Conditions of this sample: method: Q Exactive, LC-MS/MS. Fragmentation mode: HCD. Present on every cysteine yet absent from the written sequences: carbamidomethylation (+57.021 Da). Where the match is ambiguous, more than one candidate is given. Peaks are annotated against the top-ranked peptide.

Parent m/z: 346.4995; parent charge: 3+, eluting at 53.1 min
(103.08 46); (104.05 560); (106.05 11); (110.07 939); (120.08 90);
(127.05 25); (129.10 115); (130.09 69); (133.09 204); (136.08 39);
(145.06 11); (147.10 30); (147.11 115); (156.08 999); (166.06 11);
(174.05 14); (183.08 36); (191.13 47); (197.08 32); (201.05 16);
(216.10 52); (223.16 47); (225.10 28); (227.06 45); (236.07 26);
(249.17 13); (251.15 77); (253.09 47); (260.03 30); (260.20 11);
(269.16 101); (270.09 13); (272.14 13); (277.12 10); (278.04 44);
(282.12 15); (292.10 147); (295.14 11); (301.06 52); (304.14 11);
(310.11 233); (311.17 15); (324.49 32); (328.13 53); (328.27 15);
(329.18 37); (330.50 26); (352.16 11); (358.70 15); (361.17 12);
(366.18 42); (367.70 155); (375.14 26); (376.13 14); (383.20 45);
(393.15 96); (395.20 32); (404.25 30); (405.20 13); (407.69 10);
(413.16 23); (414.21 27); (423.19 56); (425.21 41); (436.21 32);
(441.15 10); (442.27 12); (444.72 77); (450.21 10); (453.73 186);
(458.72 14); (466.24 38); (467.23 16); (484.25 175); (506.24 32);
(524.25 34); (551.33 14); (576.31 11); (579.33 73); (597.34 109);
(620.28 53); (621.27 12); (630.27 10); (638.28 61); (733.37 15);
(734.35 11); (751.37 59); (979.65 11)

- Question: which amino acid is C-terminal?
  The residue is histidine (H).

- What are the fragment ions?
  156.08 [y1 +H]; 269.16 [y2 +L]; 383.20 [y3 +N]; 484.25 [y4 +T]; 597.34 [y5 +L]; 367.70 [y6^2 +H]; 425.21 [y7^2 +D]; 453.73 [y8^2 +G]; 441.15 [b4]; 251.15 [y2-H2O]; 366.18 [y3-NH3]; 466.24 [y4-H2O]; 467.23 [y4-NH3]; 579.33 [y5-H2O]; 358.70 [y6-H2O^2]; 444.72 [y8-H2O^2]; 413.16 [a4]; 216.10 [internal TN]; 225.10 [internal DH-CO]; 253.09 [internal DH]; 310.11 [internal GDH]; 311.17 [internal LTN-H2O]; 329.18 [internal LTN]; 442.27 [internal LTNL]; 104.05 [immonium M]; 110.07 [immonium H]

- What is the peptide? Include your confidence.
  1) MGDHLTNLH, almost certain

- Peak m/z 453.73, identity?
  What appears at m/z 453.73 is y8^2, namely the last 8 residues (GDHLTNLH), charge 2+.

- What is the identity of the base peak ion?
  Ion: y1. m/z: 156.08. Corresponds to the last residue (H), charge 1+.

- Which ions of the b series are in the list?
  b4.

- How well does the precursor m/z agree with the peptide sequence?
  The error is +0.6 ppm, given a calculated m/z of 346.4993.